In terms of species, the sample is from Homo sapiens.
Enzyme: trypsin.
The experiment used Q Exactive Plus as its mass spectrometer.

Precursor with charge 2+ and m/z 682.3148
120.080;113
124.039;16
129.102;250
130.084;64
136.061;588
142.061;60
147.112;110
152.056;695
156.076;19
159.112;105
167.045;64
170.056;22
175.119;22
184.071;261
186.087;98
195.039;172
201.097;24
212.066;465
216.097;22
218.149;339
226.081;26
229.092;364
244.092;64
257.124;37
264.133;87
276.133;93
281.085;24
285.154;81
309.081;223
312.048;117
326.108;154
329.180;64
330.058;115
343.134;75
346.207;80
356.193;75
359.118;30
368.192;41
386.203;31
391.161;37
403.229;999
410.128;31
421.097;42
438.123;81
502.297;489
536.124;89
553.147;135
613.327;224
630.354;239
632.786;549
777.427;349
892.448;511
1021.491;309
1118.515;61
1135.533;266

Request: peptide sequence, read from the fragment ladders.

The precursor at m/z 682.3148, charge 2+, has a neutral mass of 1362.615 Da.

y series, read from the C-terminus, starting from water plus a proton (19.018):
y1 147.112: +128.094 = K
y2 218.149: +71.037 = A
y3 346.207: +128.058 = Q
y4 403.229: +57.022 = G
y5 502.297: +99.068 = V
y6 630.354: +128.057 = Q
y7 777.427: +147.073 = F
y8 892.448: +115.021 = D
y9 1021.491: +129.043 = E
y10 1135.533: +114.042 = N
Difference between MH+ and the last y ion: 228.09 = possibly M + P, or N + N (order not shown)

The b series is read from the N-terminus and starts from a proton (1.007):
b2 229.092: +228.085 = possibly M + P, or N + N (order not shown)
b3 343.134: +114.042 = N

Sequence with mass gaps: <228.085>NEDFQVGQAK.

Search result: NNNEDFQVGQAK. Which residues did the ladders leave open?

NN accounts for the 228.085 gap (calc. 228.086).
The peptide's calculated mass is 1362.616 Da.

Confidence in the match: 0.99
Ion assignments: imm F 120.080, y1-18 129.102, y1-17 130.084, y1 147.112, int. GQ 186.087, a2 201.097, b2-17 212.066, int. NE-28 216.097, y2 218.149, int. NE-18 226.081, b2 229.092, int. NE 244.092, int. GQA 257.124, int. FQ 276.133, int. QVG 285.154, b3-17 326.108, y3-17 329.180, b3 343.134, y3 346.207, int. VGQA 356.193, int. NED 359.118, y4-17 386.203, int. DFQ 391.161, y4 403.229, y5 502.297, y6-17 613.327, y6 630.354, y7 777.427, y8 892.448, y9 1021.491, y10-17 1118.515, y10 1135.533